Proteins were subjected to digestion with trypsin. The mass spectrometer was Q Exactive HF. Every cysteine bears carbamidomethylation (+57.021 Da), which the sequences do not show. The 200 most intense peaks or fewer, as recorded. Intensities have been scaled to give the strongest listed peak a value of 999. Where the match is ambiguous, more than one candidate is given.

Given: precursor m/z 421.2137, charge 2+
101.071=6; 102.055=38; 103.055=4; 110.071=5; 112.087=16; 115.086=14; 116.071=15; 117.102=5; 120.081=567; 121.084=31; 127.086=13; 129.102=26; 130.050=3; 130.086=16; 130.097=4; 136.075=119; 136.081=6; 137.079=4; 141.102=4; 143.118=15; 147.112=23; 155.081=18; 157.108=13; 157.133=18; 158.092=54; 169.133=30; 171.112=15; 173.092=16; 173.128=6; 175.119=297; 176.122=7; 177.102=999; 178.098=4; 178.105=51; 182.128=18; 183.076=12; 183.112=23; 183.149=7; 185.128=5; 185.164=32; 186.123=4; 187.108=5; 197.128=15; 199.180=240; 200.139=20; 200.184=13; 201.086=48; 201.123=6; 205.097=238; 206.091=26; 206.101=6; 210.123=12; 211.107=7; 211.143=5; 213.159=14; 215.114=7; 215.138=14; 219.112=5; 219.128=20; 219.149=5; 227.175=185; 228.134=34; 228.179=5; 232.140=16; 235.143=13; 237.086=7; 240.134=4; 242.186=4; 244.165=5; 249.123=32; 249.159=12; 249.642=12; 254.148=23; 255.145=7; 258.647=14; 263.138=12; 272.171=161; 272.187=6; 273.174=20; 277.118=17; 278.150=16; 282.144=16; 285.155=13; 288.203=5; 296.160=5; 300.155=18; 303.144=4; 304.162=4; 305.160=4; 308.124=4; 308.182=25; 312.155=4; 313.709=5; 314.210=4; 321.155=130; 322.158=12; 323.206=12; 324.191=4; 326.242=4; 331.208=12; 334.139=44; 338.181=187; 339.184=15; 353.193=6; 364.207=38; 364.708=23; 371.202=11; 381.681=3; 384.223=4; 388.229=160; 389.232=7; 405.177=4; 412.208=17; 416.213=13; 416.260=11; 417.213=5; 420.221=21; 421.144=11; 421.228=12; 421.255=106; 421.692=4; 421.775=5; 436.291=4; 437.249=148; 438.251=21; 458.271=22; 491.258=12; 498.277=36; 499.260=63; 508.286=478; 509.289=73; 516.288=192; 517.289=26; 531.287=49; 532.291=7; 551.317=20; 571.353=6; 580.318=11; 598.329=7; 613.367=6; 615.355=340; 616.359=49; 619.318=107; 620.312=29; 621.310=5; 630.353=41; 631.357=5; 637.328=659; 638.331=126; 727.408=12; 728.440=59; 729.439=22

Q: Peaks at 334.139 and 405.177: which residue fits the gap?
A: Gap of 71.038 observed, consistent with residue mass 71.037 for alanine (A).

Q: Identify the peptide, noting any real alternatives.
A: GFQ(+0.98)AVYR
Assignment confidence: near certain, 99%

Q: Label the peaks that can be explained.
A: y1+ (175.12), y2+ (338.18), y3+ (437.25), y4+ (508.29), y5+ (637.33), b2+ (205.10), b3+ (334.14), b4+ (405.18), y1-H2O+ (157.11), y1-NH3+ (158.09), y2-NH3+ (321.16), y4-NH3+ (491.26), a2+ (177.10), parent-H2O++ (412.21), int(AV-CO) (143.12), int(AV) (171.11), int(Q(+0.98)A-CO) (173.09), int(Q(+0.98)A) (201.09), int(VY-CO) (235.14), int(FQ(+0.98)-CO) (249.12), int(VY) (263.14), int(FQ(+0.98)) (277.12), int(Q(+0.98)AV) (300.16), immonium R-NH3 (112.09), immonium F (120.08), immonium Y (136.08), immonium F iso1 (121.08), immonium Y iso1 (137.08), y1+ iso1 (176.12), a2+ iso1 (178.11), b2+ iso1 (206.10), y2-NH3+ iso1 (322.16), y2+ iso1 (339.18), y3+ iso1 (438.25), y4+ iso1 (509.29), y5+ iso1 (638.33)

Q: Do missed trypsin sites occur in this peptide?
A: Missed sites: 0.

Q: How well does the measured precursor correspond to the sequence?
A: The m/z should be 421.2138 in theory, so the error is -0.2 ppm.